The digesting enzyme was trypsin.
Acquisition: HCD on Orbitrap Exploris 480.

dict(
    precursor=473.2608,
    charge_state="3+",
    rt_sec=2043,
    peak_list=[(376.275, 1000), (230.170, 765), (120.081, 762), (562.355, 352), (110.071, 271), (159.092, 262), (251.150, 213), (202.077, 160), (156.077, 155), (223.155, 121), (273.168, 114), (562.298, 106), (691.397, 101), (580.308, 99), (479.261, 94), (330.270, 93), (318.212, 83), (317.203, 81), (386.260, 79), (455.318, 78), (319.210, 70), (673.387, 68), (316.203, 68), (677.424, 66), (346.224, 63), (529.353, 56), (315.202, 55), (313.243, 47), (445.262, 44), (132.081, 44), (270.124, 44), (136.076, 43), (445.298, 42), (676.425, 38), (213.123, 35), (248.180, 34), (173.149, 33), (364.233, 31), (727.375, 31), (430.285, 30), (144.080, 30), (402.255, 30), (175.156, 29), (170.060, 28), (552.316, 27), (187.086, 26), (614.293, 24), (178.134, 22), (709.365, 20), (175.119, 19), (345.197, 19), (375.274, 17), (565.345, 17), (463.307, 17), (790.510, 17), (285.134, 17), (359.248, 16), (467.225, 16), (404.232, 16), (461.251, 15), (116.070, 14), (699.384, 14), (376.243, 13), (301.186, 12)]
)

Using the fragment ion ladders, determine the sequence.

The precursor at m/z 473.2608, charge 3+, has a neutral mass of 1416.761 Da.

y ions read from the C-terminal end; the starting point is water plus a proton (19.018):
y1 376.275: +357.257 = K(+229.16)
y2 562.355: +186.080 = W
y3 691.397: +129.042 = E
Beyond the last y ion, up to the whole peptide (MH+): 726.37 = an unread stretch

b series, N-terminal residue first, counted from a proton (1.007):
b2 251.150: +250.143 = tentatively H + L/I, order unknown
b3 364.233: +113.083 = L/I
b4 479.261: +115.028 = D
b5 580.308: +101.047 = T
b6 727.375: +147.067 = F
From: last b ion; to: whole peptide (MH+ - H2O); difference: 672.38 = an unread stretch

Combined: <250.143>LDTFEWK[TMT6plex]. These steps give only the mass of each gap. Read L as L or I.

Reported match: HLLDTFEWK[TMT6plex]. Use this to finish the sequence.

250.143: HL, 250.143 by calculation
Total: 1416.760 Da calculated, 1416.761 Da from the precursor.

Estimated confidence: 0.99
Ions assigned: 110.071 H immonium, 120.081 F immonium, 159.092 W immonium, 223.155 a(2), 230.170 intact tag, 251.150 b(2), 273.168 y(2)-NH3++, 346.224 b(3)-H2O, 359.248 y(1)-NH3, 364.233 b(3), 376.275 y(1), 461.251 b(4)-H2O, 479.261 b(4), 552.316 a(5), 562.298 b(5)-H2O, 562.355 y(2), 580.308 b(5), 673.387 y(3)-H2O, 691.397 y(3), 699.384 a(6), 709.365 b(6)-H2O, 727.375 b(6)